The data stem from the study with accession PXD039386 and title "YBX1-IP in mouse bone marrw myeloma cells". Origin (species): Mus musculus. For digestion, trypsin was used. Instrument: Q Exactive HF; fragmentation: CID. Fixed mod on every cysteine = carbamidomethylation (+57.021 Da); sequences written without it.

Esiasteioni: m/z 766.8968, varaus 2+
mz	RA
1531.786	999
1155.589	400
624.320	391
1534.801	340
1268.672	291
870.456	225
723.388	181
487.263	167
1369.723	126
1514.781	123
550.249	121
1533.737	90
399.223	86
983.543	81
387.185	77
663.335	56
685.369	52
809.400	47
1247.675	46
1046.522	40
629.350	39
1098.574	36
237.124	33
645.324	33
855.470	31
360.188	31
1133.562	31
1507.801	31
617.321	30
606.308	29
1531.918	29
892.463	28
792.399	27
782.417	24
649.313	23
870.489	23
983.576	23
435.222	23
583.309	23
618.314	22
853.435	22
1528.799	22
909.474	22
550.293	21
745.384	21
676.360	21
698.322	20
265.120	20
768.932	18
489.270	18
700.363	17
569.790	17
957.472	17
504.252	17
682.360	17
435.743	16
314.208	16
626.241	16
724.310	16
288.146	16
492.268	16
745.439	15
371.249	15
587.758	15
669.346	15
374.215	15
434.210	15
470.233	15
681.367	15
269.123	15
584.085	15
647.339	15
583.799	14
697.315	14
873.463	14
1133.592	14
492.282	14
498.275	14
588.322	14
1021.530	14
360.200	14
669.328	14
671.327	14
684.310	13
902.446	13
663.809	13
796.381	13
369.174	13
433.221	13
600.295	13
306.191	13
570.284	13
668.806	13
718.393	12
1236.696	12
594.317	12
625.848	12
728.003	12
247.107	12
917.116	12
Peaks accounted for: a2 at 237.12 | b2-H2O at 247.11 | b2 at 265.12 | b3-H2O at 360.19 | int. TIGD at 387.19 | int. IGDI at 399.22 | b4 at 435.22 | y4-NH3 at 470.23 | y4 at 487.26 | y8++ at 492.27 | b5 at 550.25 | y10-NH3++ at 569.79 | y5-H2O at 606.31 | y5 at 624.32 | b6-H2O at 645.32 | b6 at 663.34 | b12-NH3++ at 671.33 | y12-H2O++ at 676.36 | y12++ at 685.37 | y6 at 723.39 | b7-H2O at 792.40 | y7-NH3 at 853.44 | y7 at 870.46 | b8 at 909.47 | y8 at 983.54 | b9 at 1046.52 | y9 at 1098.57 | b10 at 1133.56 | y10 at 1155.59 | y11 at 1268.67 | y12 at 1369.72
Peptide candidates: {"YTIGDIFVHSPQR": "firm"}
Modified residues: none | Error: +0.5 ppm | Share of listed intensity explained: 50% | Bonds covered: 10 of 12 | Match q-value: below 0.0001 | Taxon: Mus musculus | Observed mass: 1531.779 Da